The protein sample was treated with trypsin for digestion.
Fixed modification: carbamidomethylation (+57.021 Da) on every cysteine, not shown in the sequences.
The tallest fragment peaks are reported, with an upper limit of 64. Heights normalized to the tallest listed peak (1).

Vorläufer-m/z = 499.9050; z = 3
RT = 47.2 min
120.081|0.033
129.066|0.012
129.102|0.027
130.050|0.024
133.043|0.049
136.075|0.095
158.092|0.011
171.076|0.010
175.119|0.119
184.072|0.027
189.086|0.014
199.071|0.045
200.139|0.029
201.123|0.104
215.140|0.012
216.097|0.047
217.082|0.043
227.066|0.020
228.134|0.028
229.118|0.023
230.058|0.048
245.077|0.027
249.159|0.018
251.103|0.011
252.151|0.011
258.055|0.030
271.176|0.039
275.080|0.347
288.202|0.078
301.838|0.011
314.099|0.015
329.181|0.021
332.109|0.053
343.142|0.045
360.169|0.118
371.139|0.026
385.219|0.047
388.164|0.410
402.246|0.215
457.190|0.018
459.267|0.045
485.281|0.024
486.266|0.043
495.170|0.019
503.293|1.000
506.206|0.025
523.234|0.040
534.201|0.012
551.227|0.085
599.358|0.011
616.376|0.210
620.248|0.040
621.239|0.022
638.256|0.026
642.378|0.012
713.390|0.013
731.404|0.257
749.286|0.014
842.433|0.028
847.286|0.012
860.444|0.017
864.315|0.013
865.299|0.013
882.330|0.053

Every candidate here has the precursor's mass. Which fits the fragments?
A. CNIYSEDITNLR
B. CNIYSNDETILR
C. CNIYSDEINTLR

CNIYSEDITNLR, option A.

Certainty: confident, 99%
What each peak is: 175.119: y1 +R, 288.202: y2 +L, 402.246: y3 +N, 503.293: y4 +T, 252.151: y4^2, 616.376: y5 +I, 731.404: y6 +D, 860.444: y7 +E, 275.080: b2 +CN, 388.164: b3 +I, 551.227: b4 +Y, 638.256: b5 +S, 882.330: b7 +ED, 158.092: y1-NH3, 271.176: y2-NH3, 385.219: y3-NH3, 485.281: y4-H2O, 486.266: y4-NH3, 713.390: y6-H2O, 842.433: y7-H2O, 258.055: b2-NH3, 371.139: b3-NH3, 534.201: b4-NH3, 620.248: b5-H2O, 621.239: b5-NH3, 749.286: b6-H2O, 864.315: b7-H2O, 865.299: b7-NH3, 133.043: a1, 360.169: a3, 523.234: a4, 189.086: int(SE-CO), 199.071: int(SE-H2O), 200.139: int(NI-CO), 201.123: int(DI-CO), 215.140: int(IT), 216.097: int(TN), 217.082: int(SE), 227.066: int(ED-H2O), 228.134: int(NI), 229.118: int(DI), 245.077: int(ED), 251.103: int(YS), 314.099: int(SED-H2O), 329.181: int(ITN), 332.109: int(SED), 495.170: int(YSED), 136.075: imm. Y